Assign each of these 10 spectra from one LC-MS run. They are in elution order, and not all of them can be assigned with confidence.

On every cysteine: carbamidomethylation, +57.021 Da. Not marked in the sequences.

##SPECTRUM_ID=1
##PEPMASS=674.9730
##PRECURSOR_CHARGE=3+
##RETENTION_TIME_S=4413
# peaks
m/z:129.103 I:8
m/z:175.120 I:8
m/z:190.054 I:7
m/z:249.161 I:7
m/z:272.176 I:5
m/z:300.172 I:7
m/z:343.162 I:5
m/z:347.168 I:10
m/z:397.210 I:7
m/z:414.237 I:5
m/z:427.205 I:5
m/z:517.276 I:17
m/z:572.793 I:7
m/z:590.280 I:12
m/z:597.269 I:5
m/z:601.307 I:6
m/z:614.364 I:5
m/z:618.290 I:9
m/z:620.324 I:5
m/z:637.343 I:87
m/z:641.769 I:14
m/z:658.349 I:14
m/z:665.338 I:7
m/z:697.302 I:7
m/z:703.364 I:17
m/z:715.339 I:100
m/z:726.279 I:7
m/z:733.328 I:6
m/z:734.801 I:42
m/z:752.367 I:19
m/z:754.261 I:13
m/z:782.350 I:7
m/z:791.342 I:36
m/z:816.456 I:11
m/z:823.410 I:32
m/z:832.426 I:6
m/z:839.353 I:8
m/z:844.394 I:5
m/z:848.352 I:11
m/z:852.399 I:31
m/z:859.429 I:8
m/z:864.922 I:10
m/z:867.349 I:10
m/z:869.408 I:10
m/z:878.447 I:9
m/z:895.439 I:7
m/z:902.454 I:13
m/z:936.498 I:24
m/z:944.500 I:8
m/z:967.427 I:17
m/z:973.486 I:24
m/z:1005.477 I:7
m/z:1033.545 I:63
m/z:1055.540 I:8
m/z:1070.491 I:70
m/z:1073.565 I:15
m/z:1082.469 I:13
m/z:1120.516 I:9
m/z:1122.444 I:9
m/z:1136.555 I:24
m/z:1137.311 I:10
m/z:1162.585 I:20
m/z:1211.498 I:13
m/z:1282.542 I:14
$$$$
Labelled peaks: 175.12 (y1) | 347.17 (y3) | 618.29 (y6) | 715.34 (y7) | 852.40 (y8) | 967.43 (y9) | 1211.50 (y11) | 1282.54 (y12) | 641.77 (y12^2) | 734.80 (y14^2) | 791.34 (y15^2) | 343.16 (b4) | 129.10 (a2)
Candidates, best first: {"GVEGVLGEAEDDHPGVDGDR": 0.99}

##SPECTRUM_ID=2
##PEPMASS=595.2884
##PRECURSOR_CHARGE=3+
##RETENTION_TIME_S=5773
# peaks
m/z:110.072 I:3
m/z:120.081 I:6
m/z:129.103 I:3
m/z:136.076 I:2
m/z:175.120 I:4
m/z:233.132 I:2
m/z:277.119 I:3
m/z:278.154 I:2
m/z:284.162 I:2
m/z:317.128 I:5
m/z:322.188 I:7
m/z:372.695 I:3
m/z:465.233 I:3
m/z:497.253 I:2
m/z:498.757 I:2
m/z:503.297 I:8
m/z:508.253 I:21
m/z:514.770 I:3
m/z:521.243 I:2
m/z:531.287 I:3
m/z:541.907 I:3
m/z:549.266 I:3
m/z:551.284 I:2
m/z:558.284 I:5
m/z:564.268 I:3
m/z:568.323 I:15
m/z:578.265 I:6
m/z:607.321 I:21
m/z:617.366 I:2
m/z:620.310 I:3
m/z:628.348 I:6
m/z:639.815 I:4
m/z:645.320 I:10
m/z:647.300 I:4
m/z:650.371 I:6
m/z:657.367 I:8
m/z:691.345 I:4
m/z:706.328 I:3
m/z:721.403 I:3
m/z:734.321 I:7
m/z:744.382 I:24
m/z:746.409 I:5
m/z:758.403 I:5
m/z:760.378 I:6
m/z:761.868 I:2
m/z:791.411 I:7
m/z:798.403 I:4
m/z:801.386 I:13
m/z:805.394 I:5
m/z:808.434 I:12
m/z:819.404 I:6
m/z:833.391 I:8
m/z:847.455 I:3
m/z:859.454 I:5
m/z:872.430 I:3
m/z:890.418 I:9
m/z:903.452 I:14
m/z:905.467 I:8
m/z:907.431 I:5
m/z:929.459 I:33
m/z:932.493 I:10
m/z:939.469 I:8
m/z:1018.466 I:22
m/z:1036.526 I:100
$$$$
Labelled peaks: 175.12 (y1) | 503.30 (y5) | 650.37 (y6) | 721.40 (y7) | 808.43 (y8) | 939.47 (y9) | 1036.53 (y10) | 798.40 (y16^2) | 791.41 (y8-NH3) | 120.08 (Imm-F)
Candidates, best first: {"MGGGETSKPMSAFSALGR": 0.90}
Further peaks fit a co-eluting peptide: QPFEYSVGQHVGEFR/3 at m/z 593.96, with 322.19 (y2) | 508.25 (y4) | 607.32 (y5) | 744.38 (y6) | 929.46 (y8)

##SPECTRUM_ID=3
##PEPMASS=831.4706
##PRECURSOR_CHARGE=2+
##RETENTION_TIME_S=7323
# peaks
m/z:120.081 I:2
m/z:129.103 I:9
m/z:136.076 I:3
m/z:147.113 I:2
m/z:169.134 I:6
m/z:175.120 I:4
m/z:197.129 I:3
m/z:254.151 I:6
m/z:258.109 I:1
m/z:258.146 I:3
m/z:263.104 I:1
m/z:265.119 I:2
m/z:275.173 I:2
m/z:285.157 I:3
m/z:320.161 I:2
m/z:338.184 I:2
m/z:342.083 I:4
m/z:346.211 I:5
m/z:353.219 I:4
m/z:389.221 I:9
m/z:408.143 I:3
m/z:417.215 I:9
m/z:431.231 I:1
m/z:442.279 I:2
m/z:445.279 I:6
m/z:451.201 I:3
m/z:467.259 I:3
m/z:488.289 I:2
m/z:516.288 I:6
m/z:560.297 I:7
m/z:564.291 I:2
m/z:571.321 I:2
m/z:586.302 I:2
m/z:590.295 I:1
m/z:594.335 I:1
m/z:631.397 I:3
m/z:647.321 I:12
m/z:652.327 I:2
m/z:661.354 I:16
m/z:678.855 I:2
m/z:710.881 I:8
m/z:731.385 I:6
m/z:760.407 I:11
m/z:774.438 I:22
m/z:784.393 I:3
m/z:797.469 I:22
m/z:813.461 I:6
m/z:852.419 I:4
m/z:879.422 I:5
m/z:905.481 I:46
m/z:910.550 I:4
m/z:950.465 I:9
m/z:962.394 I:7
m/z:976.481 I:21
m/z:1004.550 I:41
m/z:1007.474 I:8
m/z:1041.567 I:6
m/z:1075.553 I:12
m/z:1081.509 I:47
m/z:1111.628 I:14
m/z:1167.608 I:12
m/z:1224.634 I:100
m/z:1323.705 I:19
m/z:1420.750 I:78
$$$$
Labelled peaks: 147.11 (y1) | 275.17 (y2) | 346.21 (y3) | 445.28 (y4) | 661.35 (y6) | 774.44 (y7) | 905.48 (y8) | 1004.55 (y9) | 1167.61 (y10) | 1224.63 (y11) | 1323.71 (y12) | 1420.75 (y13) | 710.88 (y13^2) | 129.10 (y1-H2O) | 258.15 (y2-NH3) | 169.13 (int PV-CO) | 197.13 (int PV) | 254.15 (int PVG) | 320.16 (int VGY) | 417.22 (int PVGY) | 451.20 (int GYVM) | 516.29 (int PVGYV) | 647.32 (int PVGYVM) | 136.08 (Imm-Y)
Candidates, best first: {"IKPVGYVMITDVAQK": 0.99}

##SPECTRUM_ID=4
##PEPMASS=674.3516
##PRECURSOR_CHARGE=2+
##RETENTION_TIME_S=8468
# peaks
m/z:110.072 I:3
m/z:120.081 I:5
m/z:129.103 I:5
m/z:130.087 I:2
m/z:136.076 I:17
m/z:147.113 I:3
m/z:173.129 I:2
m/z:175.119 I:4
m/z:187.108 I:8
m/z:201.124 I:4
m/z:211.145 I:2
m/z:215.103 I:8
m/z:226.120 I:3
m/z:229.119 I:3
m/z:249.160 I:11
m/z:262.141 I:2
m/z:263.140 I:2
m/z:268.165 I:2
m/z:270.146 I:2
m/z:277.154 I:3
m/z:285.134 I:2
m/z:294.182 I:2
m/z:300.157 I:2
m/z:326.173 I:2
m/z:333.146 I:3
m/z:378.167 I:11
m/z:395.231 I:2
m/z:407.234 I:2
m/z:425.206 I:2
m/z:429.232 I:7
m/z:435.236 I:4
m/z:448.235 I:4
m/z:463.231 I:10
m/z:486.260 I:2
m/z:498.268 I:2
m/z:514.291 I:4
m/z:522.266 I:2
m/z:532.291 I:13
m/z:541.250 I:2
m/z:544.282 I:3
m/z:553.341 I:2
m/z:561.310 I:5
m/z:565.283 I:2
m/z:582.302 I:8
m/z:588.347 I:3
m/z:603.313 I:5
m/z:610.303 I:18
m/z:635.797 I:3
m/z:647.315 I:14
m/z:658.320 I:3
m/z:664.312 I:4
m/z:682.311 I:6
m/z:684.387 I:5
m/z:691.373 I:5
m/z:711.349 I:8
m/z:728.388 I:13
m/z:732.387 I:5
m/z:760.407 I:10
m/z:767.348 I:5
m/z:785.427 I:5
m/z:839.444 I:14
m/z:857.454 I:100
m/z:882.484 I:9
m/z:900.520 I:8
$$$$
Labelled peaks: 147.11 (y1) | 395.23 (y3) | 532.29 (y4) | 647.32 (y5) | 760.41 (y6) | 857.45 (y7) | 429.23 (y7^2) | 215.10 (b2) | 378.17 (b3) | 129.10 (y1-H2O) | 130.09 (y1-NH3) | 839.44 (y7-H2O) | 187.11 (a2) | 201.12 (int LD-CO) | 211.15 (int LP) | 229.12 (int LD) | 249.16 (int YL-CO) | 263.14 (int VY) | 277.15 (int YL) | 285.13 (int HF) | 326.17 (int PLD) | 463.23 (int PLDH) | 610.30 (int PLDHF) | 711.35 (int PLDHFT) | 110.07 (Imm-H) | 120.08 (Imm-F) | 136.08 (Imm-Y)
Candidates, best first: {"DVYLPLDHFTK": 0.98}

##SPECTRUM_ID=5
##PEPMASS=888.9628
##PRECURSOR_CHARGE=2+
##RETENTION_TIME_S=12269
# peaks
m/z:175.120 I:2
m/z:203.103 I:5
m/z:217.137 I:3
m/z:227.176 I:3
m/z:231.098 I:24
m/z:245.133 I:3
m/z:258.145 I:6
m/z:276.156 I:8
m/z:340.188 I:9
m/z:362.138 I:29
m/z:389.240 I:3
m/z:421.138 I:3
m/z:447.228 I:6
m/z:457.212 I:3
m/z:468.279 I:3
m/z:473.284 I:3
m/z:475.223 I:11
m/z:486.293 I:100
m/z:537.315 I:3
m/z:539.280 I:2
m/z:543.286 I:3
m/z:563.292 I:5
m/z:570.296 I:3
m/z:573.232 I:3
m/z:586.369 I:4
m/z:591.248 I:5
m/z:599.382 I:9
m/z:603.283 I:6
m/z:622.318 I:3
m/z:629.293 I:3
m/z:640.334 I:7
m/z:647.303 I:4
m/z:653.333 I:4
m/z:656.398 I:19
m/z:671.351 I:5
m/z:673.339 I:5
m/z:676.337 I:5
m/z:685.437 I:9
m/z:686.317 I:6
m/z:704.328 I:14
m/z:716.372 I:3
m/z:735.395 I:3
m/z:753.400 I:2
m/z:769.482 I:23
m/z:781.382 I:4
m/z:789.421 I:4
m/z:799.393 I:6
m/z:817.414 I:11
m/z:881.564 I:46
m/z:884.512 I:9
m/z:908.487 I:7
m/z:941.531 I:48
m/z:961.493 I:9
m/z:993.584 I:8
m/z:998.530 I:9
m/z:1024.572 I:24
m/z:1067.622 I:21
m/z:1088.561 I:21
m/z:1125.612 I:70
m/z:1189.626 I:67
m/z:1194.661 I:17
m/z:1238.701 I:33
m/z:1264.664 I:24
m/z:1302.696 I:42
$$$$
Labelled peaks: 276.16 (y2) | 389.24 (y3) | 486.29 (y4) | 599.38 (y5) | 656.40 (y6) | 769.48 (y7) | 884.51 (y8) | 941.53 (y9) | 1088.56 (y10) | 1189.63 (y11) | 1302.70 (y12) | 231.10 (b2) | 362.14 (b3) | 475.22 (b4) | 258.15 (y2-H2O) | 468.28 (y4-H2O) | 1024.57 (y10-CH4SO) | 1125.61 (y11-CH4SO) | 1238.70 (y12-CH4SO) | 457.21 (b4-H2O) | 570.30 (b5-H2O) | 671.35 (b6-H2O) | 203.10 (a2) | 447.23 (a4) | 217.14 (int ML-CO) | 227.18 (int LL) | 245.13 (int ML) | 340.19 (int PIE) | 421.14 (int TM[Oxidation]GD)
Candidates, best first: {"TEMLLTM[Oxidation]GDLGLPIEK": 0.99}

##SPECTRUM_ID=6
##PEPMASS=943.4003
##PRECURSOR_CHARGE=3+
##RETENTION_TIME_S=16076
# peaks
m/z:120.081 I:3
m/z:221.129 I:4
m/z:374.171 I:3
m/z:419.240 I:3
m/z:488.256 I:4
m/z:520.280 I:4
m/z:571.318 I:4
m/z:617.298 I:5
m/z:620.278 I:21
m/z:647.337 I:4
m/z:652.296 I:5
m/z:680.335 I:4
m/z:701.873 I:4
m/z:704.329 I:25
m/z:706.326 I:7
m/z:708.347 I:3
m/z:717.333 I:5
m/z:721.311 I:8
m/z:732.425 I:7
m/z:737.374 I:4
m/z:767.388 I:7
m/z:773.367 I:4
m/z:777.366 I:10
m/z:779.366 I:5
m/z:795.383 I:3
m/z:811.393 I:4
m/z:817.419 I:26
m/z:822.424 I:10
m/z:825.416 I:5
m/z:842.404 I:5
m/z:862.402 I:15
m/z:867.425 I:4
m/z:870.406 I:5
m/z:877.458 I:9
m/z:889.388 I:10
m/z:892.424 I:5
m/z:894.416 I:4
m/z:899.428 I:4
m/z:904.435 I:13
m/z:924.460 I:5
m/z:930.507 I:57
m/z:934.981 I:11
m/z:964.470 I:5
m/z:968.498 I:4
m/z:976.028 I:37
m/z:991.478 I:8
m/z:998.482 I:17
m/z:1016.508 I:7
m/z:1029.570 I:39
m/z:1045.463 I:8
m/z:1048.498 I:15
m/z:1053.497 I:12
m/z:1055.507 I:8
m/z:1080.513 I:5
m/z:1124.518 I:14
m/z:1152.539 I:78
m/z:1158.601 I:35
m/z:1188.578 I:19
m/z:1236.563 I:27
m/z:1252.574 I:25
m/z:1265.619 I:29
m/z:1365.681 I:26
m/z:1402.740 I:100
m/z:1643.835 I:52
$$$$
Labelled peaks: 419.24 (y3) | 767.39 (y6) | 904.44 (y7) | 991.48 (y8) | 1048.50 (y9) | 1236.56 (y11) | 862.40 (y16^2) | 120.08 (Imm-F)
Candidates, best first: {"M[Oxidation]FFGGDDDFGPFGSVGMGSHSNFPFR": 0.45, "MFFGGDDDFGPFGSVGM[Oxidation]GSHSNFPFR": 0.40}
Positional isomers that this scan does not fully resolve.
Further peaks fit a co-eluting peptide: KYIDVLPMFEESWVK/2 at m/z 942.49, with 520.28 (b4) | 1152.54 (y9) | 1265.62 (y10) | 1365.68 (b11)

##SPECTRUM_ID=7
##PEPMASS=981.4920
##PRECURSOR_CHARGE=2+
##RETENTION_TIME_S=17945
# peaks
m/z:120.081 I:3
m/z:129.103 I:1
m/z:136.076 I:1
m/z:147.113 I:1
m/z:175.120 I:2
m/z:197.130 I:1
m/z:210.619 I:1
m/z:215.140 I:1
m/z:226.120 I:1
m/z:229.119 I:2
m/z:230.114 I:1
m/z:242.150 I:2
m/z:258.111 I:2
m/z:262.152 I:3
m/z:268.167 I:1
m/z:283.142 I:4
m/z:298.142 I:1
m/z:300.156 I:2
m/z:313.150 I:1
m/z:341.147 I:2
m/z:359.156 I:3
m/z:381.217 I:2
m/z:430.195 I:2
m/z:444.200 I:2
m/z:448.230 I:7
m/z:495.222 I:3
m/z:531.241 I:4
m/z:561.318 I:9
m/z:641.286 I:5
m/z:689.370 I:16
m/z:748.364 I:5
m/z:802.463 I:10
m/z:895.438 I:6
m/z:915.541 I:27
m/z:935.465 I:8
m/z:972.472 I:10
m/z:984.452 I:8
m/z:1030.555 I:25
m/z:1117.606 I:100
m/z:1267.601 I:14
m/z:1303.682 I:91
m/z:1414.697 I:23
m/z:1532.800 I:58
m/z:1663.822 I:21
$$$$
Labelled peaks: 175.12 (y1) | 262.15 (y2) | 448.23 (y3) | 561.32 (y4) | 689.37 (y5) | 802.46 (y6) | 915.54 (y7) | 1030.56 (y8) | 1117.61 (y9) | 1303.68 (y10) | 1532.80 (y12) | 895.44 (y14^2) | 430.20 (b4) | 531.24 (b5) | 1414.70 (y11-NH3) | 283.14 (b3-H2O) | 641.29 (b6-H2O) | 972.47 (prec-H2O^2) | 229.12 (int DL) | 230.11 (int TQ) | 242.15 (int LQ) | 258.11 (int QE) | 341.15 (int TQE-H2O) | 359.16 (int TQE)
Candidates, best first: {"ATQETQWSDLLQLWSR": 0.99}

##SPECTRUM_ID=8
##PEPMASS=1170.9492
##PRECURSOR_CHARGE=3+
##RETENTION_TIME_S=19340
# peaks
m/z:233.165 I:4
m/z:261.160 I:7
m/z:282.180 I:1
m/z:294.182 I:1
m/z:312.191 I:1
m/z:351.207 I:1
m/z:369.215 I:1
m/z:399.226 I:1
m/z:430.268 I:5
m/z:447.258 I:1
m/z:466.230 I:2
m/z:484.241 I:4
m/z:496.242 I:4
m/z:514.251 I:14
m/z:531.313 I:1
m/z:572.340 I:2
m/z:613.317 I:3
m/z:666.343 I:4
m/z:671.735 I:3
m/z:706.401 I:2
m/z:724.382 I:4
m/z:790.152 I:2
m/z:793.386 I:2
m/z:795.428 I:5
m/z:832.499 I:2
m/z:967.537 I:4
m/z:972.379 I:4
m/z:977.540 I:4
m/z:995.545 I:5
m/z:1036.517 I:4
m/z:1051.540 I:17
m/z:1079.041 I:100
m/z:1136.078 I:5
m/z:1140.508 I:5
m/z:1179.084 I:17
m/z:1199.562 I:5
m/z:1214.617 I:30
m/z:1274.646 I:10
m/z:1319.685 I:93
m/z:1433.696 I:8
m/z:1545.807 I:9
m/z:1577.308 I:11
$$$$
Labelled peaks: 430.27 (y4) | 531.31 (y5) | 1079.04 (y20^2) | 1214.62 (y23^2) | 1319.69 (y25^2) | 261.16 (b2) | 233.17 (a2) | 282.18 (int PIA) | 294.18 (int PTL-H2O) | 312.19 (int PTL) | 369.22 (int PIAS) | 399.23 (int PTLS) | 484.24 (int PSLAD) | 514.25 (int PTLSD)
Candidates, best first: {"FLVPTLSDPIASLPSLADQLSSSPREEETPVSK": 0.60}

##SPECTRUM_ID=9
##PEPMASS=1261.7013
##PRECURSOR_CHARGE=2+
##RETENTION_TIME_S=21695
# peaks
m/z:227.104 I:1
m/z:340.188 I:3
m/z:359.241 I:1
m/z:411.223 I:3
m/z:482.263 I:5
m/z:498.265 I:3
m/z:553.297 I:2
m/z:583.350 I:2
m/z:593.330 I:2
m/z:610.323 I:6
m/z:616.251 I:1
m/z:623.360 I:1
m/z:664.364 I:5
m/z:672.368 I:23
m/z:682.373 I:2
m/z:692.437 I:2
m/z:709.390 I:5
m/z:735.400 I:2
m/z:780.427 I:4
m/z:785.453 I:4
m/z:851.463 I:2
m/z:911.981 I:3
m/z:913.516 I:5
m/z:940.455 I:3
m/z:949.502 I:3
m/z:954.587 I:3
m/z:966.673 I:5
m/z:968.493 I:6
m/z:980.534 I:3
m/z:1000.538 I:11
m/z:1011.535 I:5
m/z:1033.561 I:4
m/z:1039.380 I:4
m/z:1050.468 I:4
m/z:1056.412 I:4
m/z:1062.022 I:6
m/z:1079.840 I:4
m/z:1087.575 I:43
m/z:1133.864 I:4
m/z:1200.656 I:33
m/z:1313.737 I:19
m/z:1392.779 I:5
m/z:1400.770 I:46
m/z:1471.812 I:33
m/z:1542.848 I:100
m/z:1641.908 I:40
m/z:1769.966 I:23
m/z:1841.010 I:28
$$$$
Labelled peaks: 359.24 (y3) | 672.37 (y6) | 785.45 (y7) | 913.52 (y9) | 1000.54 (y10) | 1087.58 (y11) | 1200.66 (y12) | 1313.74 (y13) | 1400.77 (y14) | 1471.81 (y15) | 1542.85 (y16) | 1641.91 (y17) | 1769.97 (y18) | 1841.01 (y19) | 682.37 (b7) | 980.53 (b10) | 593.33 (b6-H2O) | 664.36 (b7-H2O) | 735.40 (b8-H2O) | 1033.56 (b11-H2O) | 227.10 (int PE) | 340.19 (int PEL) | 411.22 (int LAPE) | 482.26 (int PELAA) | 610.32 (int PELAAQ)
Candidates, best first: {"SLAPELAAQVAASLISSGALPSEALR": 0.99}

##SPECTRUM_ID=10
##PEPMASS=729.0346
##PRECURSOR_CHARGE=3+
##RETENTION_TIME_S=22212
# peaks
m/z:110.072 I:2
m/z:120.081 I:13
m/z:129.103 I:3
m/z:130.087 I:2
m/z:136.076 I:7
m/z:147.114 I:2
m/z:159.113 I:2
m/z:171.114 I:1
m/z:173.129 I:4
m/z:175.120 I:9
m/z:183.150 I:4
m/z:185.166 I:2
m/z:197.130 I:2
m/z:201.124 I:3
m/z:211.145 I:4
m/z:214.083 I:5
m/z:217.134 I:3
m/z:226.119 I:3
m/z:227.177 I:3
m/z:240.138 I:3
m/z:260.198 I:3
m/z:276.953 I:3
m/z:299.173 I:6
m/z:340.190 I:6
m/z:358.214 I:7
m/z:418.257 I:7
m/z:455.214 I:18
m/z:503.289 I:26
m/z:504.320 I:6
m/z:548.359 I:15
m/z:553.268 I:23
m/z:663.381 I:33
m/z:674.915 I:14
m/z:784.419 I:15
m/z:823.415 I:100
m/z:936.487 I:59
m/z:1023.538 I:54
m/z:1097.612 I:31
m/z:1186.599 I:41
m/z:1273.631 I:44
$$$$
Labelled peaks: 175.12 (y1) | 548.36 (y4) | 663.38 (y5) | 823.42 (y6) | 936.49 (y7) | 1023.54 (y8) | 1186.60 (y9) | 1273.63 (y10) | 214.08 (b3-H2O) | 173.13 (int SL-CO) | 183.15 (int LP-CO) | 201.12 (int SL) | 211.15 (int LP) | 340.19 (int PLE) | 455.21 (int PLED) | 120.08 (Imm-F) | 136.08 (Imm-Y)
Candidates, best first: {"GSSLPLEDISYSLCDLFLR": 0.90}

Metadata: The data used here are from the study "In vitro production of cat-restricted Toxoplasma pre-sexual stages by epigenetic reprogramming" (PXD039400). Organisms in this study: Homo sapiens and Toxoplasma gondii RH. Conditions of this sample: strain: RH AP2XII-1 mAID / AP2XI-2 mAID; material: infected human foreskin fibroblast cells; genotype: AP2XII-1 and AP2XI-2 conditional double knockdown (auxin-inducible degron); treatment: indole-3-acetic acid (AP2 depletion); time: 48 h; medium: DMEM with 10% fetal bovine serum. The digest was prepared with trypsin. Tandem mass spectra were obtained on Q Exactive HF.